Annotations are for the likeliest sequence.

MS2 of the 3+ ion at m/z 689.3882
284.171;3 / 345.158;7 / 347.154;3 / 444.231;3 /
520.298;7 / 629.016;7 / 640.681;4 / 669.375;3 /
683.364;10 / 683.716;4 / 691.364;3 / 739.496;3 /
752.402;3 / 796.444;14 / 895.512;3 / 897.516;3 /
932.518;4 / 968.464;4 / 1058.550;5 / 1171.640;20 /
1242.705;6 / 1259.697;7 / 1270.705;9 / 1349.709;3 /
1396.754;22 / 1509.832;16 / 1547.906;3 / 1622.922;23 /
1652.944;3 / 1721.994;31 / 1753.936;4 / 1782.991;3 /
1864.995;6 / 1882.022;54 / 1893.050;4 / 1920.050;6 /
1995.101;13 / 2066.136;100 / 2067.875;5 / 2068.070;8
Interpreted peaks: 284.171 y2+; 520.298 y4+; 683.364 y5+; 796.444 y6+; 895.512 y7+; 1259.697 y10+; 1396.754 y11+; 1509.832 y12+; 1622.922 y13+; 1721.994 y14+; 1882.022 y15+; 1995.101 y16+; 345.158 b3+; 444.231 b4+; 1058.550 b9+; 1171.640 b10+; 1270.705 b11+; 1782.991 b15+; 1920.050 b16+; 1864.995 y15-NH3+; 1242.705 a11+; 683.716 parent-NH3+++; 2066.136 parent+
Leading candidate: ALC[Carbamidomethyl]VLIHHNLVLYHVHK
Est. probability: 99%
Calculated monoisotopic mass: 2065.1408 Da
Backbone bonds with an ion: 14 of 16
Species: Mus musculus
Precursor neutral mass: 2065.143 Da

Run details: The analysed material came from Mus musculus. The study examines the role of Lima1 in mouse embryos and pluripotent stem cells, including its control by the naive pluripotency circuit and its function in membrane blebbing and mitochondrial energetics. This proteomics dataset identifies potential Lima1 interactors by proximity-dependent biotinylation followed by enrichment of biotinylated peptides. Sample details: treatment: proximity-dependent biotinylation of Lima1 interactors; extract: anti-biotin antibody enrichment of biotinylated peptides. The protein sample was treated with trypsin for digestion. Data were collected on timsTOF Pro. Multiply charged fragments may be listed at their singly charged m/z, since the data were charge-deconvoluted.